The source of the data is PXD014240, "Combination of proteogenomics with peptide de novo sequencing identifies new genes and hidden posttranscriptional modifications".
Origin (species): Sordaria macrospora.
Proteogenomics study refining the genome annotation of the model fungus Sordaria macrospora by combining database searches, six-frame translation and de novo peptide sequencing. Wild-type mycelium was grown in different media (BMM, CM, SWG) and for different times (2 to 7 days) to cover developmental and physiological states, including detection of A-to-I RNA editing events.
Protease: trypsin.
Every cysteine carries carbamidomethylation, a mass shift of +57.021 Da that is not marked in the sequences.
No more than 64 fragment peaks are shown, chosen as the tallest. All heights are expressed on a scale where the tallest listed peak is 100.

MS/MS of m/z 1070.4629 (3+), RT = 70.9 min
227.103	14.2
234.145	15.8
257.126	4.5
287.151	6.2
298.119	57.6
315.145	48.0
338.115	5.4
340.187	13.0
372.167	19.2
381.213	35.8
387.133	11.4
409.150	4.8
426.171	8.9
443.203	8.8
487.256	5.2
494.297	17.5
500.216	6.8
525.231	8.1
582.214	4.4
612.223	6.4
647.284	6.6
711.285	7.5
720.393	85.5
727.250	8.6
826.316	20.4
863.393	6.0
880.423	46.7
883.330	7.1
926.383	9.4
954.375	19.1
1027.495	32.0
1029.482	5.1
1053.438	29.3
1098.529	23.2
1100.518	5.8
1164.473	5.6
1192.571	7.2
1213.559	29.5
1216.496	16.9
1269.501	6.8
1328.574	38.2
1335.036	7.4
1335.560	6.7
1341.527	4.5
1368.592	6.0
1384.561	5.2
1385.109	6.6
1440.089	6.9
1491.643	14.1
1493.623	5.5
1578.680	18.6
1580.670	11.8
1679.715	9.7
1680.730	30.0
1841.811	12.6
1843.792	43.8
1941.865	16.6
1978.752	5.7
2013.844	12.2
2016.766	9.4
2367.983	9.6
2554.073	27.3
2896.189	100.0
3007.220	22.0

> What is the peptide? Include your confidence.
WQGAVDGEGCHAVYTSYDDAFCPEIFSK
Confidence in the match: confident

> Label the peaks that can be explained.
227.103 is internal PE, 234.145 is y2, 257.126 is internal QGA, 287.151 is a2, 298.119 is b2-17, 315.145 is b2, 340.187 is internal PEI, 372.167 is b3, 381.213 is y3, 387.133 is internal CPE, 443.203 is b4, 487.256 is internal PEIF, 494.297 is y4, 500.216 is internal CPEI, 720.393 is y6, 863.393 is y7-17, 880.423 is y7, 1027.495 is y8, 1098.529 is y9, 1213.559 is y10, 1328.574 is y11, 1491.643 is y12, 1578.680 is y13, 1679.715 is y14, 1941.865 is y16

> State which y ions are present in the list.
y2, y3, y4, y6, y7, y8, y9, y10, y11, y12, y13, y14 and y16.

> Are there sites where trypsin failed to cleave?
None were missed.

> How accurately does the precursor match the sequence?
Error +3.9 ppm vs. calculated m/z 1070.4587.